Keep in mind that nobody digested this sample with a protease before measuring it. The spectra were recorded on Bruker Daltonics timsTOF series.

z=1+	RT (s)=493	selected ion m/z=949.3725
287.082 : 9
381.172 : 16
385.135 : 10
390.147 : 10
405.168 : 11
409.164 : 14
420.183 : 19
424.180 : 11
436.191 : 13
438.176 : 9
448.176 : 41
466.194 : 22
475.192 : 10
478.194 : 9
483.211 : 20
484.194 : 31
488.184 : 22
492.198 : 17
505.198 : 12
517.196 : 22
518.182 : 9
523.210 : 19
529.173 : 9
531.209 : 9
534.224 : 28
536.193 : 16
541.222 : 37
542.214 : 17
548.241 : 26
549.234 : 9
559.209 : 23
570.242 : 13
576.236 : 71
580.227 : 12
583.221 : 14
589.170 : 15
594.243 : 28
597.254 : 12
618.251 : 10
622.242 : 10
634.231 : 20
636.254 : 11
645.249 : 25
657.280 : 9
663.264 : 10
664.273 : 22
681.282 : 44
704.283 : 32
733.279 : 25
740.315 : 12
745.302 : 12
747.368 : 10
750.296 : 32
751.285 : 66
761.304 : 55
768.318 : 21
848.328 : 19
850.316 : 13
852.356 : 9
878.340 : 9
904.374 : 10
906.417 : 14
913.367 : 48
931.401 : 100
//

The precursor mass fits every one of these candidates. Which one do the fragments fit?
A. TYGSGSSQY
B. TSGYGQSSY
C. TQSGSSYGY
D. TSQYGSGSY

Answer B: TSGYGQSSY.

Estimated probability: 0.90
Fragment assignments: 381.172 -> a4, 409.164 -> b4, 448.176 -> b5-H2O, 466.194 -> b5, 484.194 -> y4, 523.210 -> y5-H2O, 541.222 -> y5, 576.236 -> b6-H2O, 594.243 -> b6, 663.264 -> b7-H2O, 664.273 -> b7-NH3, 681.282 -> b7, 704.283 -> y6, 740.315 -> a8, 750.296 -> b8-H2O, 751.285 -> b8-NH3, 761.304 -> y7, 768.318 -> b8, 848.328 -> y8, 931.401 -> precursor-H2O